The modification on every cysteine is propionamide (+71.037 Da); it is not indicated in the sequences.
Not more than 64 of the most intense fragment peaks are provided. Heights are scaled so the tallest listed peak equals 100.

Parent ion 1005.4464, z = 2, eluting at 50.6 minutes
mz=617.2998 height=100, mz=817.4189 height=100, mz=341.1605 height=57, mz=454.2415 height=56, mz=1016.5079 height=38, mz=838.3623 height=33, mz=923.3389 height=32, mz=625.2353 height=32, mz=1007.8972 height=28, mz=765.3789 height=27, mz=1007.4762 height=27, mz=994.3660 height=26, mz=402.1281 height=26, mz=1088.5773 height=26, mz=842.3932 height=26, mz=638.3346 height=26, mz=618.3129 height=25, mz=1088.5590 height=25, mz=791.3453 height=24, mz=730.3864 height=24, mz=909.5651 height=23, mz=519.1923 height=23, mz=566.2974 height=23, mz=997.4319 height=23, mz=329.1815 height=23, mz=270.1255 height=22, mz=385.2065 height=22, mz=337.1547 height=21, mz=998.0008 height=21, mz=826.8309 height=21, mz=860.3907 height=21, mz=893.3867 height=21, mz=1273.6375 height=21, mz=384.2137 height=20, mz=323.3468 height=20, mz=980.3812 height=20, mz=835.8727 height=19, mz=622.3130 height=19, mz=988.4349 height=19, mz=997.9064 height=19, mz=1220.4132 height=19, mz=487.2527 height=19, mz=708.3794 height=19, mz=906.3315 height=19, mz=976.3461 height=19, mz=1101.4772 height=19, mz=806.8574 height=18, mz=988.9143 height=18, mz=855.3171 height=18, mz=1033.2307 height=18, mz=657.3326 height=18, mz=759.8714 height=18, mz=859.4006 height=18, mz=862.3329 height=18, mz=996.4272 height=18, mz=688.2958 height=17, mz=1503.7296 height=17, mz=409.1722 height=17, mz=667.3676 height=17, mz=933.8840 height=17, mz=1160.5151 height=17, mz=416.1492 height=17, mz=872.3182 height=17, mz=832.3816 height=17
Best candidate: YEGSGEDGGAAAQSLYIANH, fairly high
Modified residues: none
Chemical formula: C85H124N24O33
Calculated monoisotopic mass: 2008.8763 Da
Share of listed intensity explained: 32%
Source protein: Fructose-bisphosphate aldolase C (ALDOC, P09972)
Cleavage: one end was not made by the enzyme
What each peak is: 617.2998 [y5]; 817.4189 [y7]; 341.1605 [y3]; 454.2415 [y4]; 1016.5079 [y9]; 923.3389 [b10]; 994.3660 [b11]; 730.3864 [y6]; 329.1815 [int(QSL)]; 976.3461 [b11-H2O]; 859.4006 [y18++]; 996.4272 [precursor-H2O++]

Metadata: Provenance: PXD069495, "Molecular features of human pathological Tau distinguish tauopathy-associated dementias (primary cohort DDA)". Sample from Homo sapiens. Sample details: material: cerebral cortex; clinical group: Alzheimer disease; extract: sarkosyl-insoluble fraction. The sample was digested using trypsin. Spectra were acquired on timsTOF Pro.